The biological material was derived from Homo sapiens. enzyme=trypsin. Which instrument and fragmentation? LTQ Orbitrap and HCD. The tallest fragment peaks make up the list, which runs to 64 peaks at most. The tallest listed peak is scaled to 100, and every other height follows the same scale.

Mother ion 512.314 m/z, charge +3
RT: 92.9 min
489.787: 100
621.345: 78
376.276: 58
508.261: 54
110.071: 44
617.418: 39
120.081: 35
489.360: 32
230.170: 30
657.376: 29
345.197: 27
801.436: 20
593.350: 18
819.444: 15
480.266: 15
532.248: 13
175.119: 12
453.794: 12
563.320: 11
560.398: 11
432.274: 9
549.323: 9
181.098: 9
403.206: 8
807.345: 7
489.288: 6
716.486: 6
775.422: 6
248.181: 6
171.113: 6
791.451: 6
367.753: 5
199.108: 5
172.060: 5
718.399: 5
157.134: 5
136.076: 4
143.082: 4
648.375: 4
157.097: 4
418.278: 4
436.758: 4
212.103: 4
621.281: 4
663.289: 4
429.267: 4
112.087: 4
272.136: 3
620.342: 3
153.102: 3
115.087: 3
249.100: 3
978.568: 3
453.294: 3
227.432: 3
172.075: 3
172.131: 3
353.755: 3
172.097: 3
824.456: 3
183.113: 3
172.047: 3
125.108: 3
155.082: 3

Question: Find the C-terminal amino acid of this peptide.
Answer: Lysine, i.e. K.

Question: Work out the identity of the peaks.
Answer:
y1 +K[TMT6plex]	376.276
y2 +L	489.360
y3 +A	560.398
y4 +G	617.418
y5 +V	716.486
b1 +[TMT6plex]-D	345.197
b2 +Y	508.261
b3 +L	621.345
b4 +P	718.399
b5 +T	819.444
b5-H2O	801.436
a2	480.266
a3	593.350
a5	791.451
internal-VG	157.097
internal-PT-CO	171.113
internal-PT-H2O	181.098
internal-PT	199.108
immonium Y	136.076
cleaved tag	230.170

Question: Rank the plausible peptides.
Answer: [TMT6plex]-DYLPTVGALK[TMT6plex] - confident, 99%

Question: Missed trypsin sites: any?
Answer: No, none.

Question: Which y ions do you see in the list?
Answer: y1, y2, y3, y4 and y5.

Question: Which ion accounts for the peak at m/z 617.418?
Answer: That peak, m/z 617.418, is y4: the last 4 residues (GALK), charge 1+.